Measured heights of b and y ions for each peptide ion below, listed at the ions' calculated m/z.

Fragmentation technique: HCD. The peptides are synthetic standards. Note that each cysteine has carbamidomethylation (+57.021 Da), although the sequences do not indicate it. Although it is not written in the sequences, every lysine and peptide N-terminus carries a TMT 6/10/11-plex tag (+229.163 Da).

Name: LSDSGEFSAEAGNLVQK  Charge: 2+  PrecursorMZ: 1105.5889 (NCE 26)
343.254  0.220 b1
376.276  0.430 y1
430.286  0.070 b2
504.334  0.530 y2
545.313  1.000 b3
603.403  0.250 y3
632.345  0.090 b4
716.487  0.120 y4
818.409  0.250 b6
887.551  0.210 y6
958.588  0.230 y7
965.478  0.160 b7
1052.510  0.180 b8
1123.547  0.090 b9
1245.700  0.100 y10
1252.589  0.180 b10
1323.627  0.120 b11
1392.768  0.070 y11
1607.775  0.060 b14
1665.865  0.160 y14
1706.844  0.070 b15

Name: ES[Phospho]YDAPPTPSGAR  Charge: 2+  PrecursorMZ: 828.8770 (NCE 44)
175.119  0.770 y1
246.156  0.070 y2
303.178  0.120 y3
359.213  0.660 b1
390.210  0.060 y4
427.230  0.280 y9^2
487.262  0.470 y5
588.310  0.040 y6
685.363  0.160 y7
782.416  0.540 y8
804.301  0.120 b4
853.453  1.000 y9
875.339  0.070 b5
968.480  0.040 y10
1131.543  0.040 y11

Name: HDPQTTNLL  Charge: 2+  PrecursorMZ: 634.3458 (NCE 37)
132.102  0.010 y1
245.186  0.070 y2
354.187  0.540 b4^2
367.229  0.160 b1
404.711  0.180 b5^2
455.235  0.030 b6^2
482.256  1.000 b2
512.256  0.080 b7^2
568.799  0.060 b8^2
579.309  0.080 b3
707.367  0.280 b4
808.415  0.070 b5
909.463  0.030 b6
1023.506  0.110 b7

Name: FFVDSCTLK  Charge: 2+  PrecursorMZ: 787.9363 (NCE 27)
376.276  0.816 y1
377.239  1.000 b1
489.360  0.224 y2
524.307  0.551 b2
590.407  0.163 y3
599.821  0.020 y8^2
623.375  0.449 b3
738.402  0.959 b4
750.438  0.102 y4
825.434  0.061 b5
837.470  0.714 y5
952.497  0.224 y6
985.465  0.041 b6
1051.566  0.122 y7
1086.513  0.041 b7
1198.634  0.102 y8

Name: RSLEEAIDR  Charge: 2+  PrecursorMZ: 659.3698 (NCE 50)
175.119  1.000 y1
290.146  0.070 y2
358.219  0.120 b4^2
386.271  0.100 b1
422.740  0.130 b5^2
458.258  0.040 b6^2
473.303  0.020 b2
474.267  0.110 y4
586.387  0.030 b3
603.310  0.060 y5
715.430  0.100 b4
732.352  0.030 y6
844.473  0.160 b5
915.510  0.040 b6
932.468  0.060 y8

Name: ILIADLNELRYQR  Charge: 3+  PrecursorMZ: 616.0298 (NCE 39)
175.119  0.290 y1
303.178  0.040 y2
311.675  0.010 y4^2
343.254  0.260 b1
368.217  0.380 y5^2
432.738  0.020 y6^2
456.338  0.320 b2
466.241  0.130 y3
489.759  0.030 y7^2
546.301  1.000 y8^2
569.422  0.260 b3
603.815  0.030 y9^2
639.333  0.060 y10^2
640.460  0.110 b4
690.924  0.040 b10^2
695.875  0.070 y11^2
735.426  0.020 y5
752.418  0.170 y12^2
755.486  0.520 b5
772.456  0.010 b11^2
836.485  0.060 b12^2
868.570  0.050 b6
982.613  0.020 b7
1111.656  0.020 b8

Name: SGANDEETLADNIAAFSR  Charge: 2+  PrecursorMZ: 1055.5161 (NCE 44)
175.119  0.580 y1
262.151  0.140 y2
317.202  0.400 b1
374.224  0.410 b2
409.219  0.130 y3
445.261  0.270 b3
480.257  0.140 y4
551.294  0.140 y5
559.304  0.320 b4
664.378  0.120 y6
674.331  1.000 b5
776.368  0.040 y14^2
778.421  0.710 y7
803.373  0.490 b6
893.448  0.060 y8
932.416  0.480 b7
964.485  0.080 y9
1033.464  0.330 b8
1077.569  0.050 y10
1146.548  0.060 b9
1178.616  0.050 y11
1217.585  0.030 b10
1332.612  0.080 b11
1436.702  0.050 y13
1446.655  0.060 b12

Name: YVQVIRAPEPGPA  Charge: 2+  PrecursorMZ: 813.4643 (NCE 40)
187.108  1.000 y2
244.129  0.500 y3
341.182  0.820 y4
393.234  0.810 b1
470.225  0.010 y5
492.302  0.380 b2
494.811  0.240 b6^2
530.329  0.030 b7^2
567.277  0.070 y6
578.856  0.040 b8^2
620.361  0.610 b3
638.314  0.060 y7
643.377  0.190 b9^2
691.903  0.020 b10^2
719.429  0.530 b4
794.416  0.110 y8
832.513  0.190 b5
907.500  0.090 y9
988.614  0.040 b6
1006.568  0.090 y10
1134.627  0.130 y11
1233.695  0.190 y12
1285.747  0.040 b9
1439.821  0.010 b11

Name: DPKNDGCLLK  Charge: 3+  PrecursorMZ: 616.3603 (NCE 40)
345.197  1.000 b1
376.276  0.450 y1
400.258  0.040 b3^2
442.250  0.010 b2
457.279  0.070 b4^2
489.360  0.260 y2
514.792  0.600 b5^2
543.303  0.060 b6^2
602.444  0.140 y3
623.319  0.270 b7^2
679.861  0.150 b8^2
703.416  0.040 y8^2
736.403  0.070 b9^2
751.942  0.800 y9^2
762.474  0.060 y4
819.496  0.460 y5
913.551  0.010 b4
934.523  0.080 y6
1028.578  0.050 b5
1048.566  0.100 y7
1245.630  0.010 b7
1358.714  0.010 b8

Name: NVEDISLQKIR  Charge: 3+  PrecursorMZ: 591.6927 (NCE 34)
175.119  0.125 y1
344.213  0.062 b1
443.282  0.062 b2
487.321  0.031 y6^2
543.863  1.000 y7^2
572.324  0.062 b3
601.377  0.062 y8^2
665.898  0.062 y9^2
687.351  0.500 b4
715.432  0.062 y10^2
743.438  0.125 b9^2
799.980  0.125 b10^2
887.467  0.031 b6

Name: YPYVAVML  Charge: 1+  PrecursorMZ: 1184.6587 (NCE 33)
263.142  0.040 y2
393.234  1.000 b1
490.286  0.140 b2
653.350  0.480 b3
752.418  0.630 b4
792.432  0.070 y7
823.455  0.810 b5
922.524  0.490 b6
1053.564  0.160 b7

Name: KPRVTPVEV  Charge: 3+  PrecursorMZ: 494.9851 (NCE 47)
118.086  1.000 y1
247.129  0.058 y2
294.218  0.923 b1^2
420.795  0.885 b3^2
470.329  0.250 b4^2
520.853  0.366 b5^2
569.379  0.327 b6^2
587.428  0.462 b1
618.913  0.096 b7^2
896.520  0.096 y8

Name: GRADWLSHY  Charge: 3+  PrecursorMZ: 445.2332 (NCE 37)
182.081  0.060 y1
222.150  0.040 b2^2
257.669  0.010 b3^2
315.182  1.000 b4^2
319.140  0.080 y2
406.172  0.030 y3
408.222  0.210 b5^2
464.764  0.180 b6^2
508.280  0.170 b7^2
629.357  0.090 b4
815.436  0.050 b5
928.520  0.020 b6
1015.552  0.020 b7

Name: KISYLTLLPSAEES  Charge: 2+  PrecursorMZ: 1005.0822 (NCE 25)
587.428  0.020 b1
619.257  0.920 y6
639.415  0.380 b7^2
695.957  1.000 b8^2
732.341  0.170 y7
744.484  0.030 b9^2
787.544  0.030 b3
788.000  0.090 b10^2
823.518  0.070 b11^2
888.040  0.270 b12^2
952.561  0.360 b13^2
1063.692  0.040 b5
1164.739  0.050 b6
1277.823  0.160 b7
1390.907  0.430 b8